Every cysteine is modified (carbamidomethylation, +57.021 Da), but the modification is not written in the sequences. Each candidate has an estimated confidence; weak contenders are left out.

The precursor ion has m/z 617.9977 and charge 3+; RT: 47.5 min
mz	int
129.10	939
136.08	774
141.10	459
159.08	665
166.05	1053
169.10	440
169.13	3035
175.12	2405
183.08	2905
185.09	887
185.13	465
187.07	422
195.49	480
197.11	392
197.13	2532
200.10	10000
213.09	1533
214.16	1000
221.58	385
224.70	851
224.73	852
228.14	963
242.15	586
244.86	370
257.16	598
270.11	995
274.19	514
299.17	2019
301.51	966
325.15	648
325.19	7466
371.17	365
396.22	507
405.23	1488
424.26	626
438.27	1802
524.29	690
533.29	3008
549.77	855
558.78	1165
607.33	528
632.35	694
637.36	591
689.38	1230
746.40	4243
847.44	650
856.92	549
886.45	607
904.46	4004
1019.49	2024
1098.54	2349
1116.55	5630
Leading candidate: AQVPVQLPDGTGGVQMVR (very strong, 99%)
Calculated monoisotopic mass: 1850.9673 Da; Precursor error: +2.2 ppm; Share of listed intensity explained: 85%; Bonds covered: 14 of 17; Residues whose order the peaks leave open: A1-Q2, V5-L7
Peak assignments: 175.12 [y1], 274.19 [y2], 405.23 [y3], 533.29 [y4], 632.35 [y5], 689.38 [y6], 746.40 [y7], 847.44 [y8], 904.46 [y9], 1019.49 [y10], 1116.55 [y11], 558.78 [y11++], 200.10 [b2], 299.17 [b3], 396.22 [b4], 257.16 [y2-NH3], 886.45 [y9-H2O], 1098.54 [y11-H2O], 549.77 [y11-H2O++], 183.08 [b2-NH3], 159.08 [int GT], 169.13 [int VP-CO], 185.09 [int PD-CO], 197.13 [int VP], 213.09 [int PD], 214.16 [int QL-CO], 228.14 [int QV], 242.15 [int QL], 270.11 [int PDG], 325.19 [int QVP], 424.26 [int QVPV], 438.27 [int PVQL]

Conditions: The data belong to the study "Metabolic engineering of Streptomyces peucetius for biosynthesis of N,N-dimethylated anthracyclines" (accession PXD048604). Species of origin: Streptomyces peucetius subsp. caesius. The protease used was trypsin. MS instrument: Q Exactive HF | fragmentation: HCD.